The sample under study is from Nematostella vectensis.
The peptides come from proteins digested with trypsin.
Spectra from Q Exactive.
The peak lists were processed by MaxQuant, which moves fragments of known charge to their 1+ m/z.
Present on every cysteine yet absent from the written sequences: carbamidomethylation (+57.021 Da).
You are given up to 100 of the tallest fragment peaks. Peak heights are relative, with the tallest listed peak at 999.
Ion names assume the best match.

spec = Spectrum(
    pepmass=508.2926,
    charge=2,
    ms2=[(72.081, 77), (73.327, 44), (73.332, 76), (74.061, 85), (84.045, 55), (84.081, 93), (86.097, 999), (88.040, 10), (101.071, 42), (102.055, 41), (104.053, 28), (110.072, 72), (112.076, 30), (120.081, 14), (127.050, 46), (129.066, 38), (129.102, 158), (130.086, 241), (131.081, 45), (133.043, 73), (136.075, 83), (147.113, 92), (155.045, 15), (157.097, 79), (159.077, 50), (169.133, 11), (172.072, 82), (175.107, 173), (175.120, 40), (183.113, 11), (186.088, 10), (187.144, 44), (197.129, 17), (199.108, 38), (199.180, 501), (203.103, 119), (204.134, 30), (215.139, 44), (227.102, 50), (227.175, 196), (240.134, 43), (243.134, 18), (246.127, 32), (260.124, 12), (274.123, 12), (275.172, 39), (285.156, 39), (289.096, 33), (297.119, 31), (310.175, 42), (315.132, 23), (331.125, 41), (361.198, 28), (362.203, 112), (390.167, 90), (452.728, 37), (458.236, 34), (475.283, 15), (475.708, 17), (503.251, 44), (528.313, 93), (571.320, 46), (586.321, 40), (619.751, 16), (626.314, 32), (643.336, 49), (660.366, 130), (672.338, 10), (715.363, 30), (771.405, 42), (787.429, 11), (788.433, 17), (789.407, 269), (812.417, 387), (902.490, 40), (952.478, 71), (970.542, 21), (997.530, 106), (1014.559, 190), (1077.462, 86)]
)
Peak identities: y1 +K (147.113) | y2 +G (204.134) | y3 +A (275.172) | y4 +S (362.203) | y5 +I (475.283) | y7 +GQ (660.366) | y8 +E (789.407) | y9 +L (902.490) | b2 +LL (227.175) | y1-H2O (129.102) | y1-NH3 (130.086) | y6-NH3 (586.321) | y7-NH3 (643.336) | y8-H2O (771.405) | a2 (199.180) | AG internal (129.066) | SA-CO internal (131.081) | SA internal (159.077) | GQ internal (186.088) | LE-CO internal (215.139) | LE internal (243.134) | EGQ-H2O internal (297.119) | EGQ internal (315.132) | Imm-E-H2O (84.045) | Imm-K-NH3 (84.081) | Imm-L/I (86.097) | Imm-Q (101.071) | Imm-E (102.055)
Sequence: LLEGQISAGK (confidence 99%)
Modifications: none; Elemental formula: C44H78N12O15; Monoisotopic mass: 1014.5710 Da; Precursor mass error: -0.3 ppm; Bond coverage: 8 of 9; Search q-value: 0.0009; Protein match: protein disulfide-isomerase (NEMVEDRAFT_v1g239368, A7RMG9); Residues whose order the peaks leave open: G4-Q5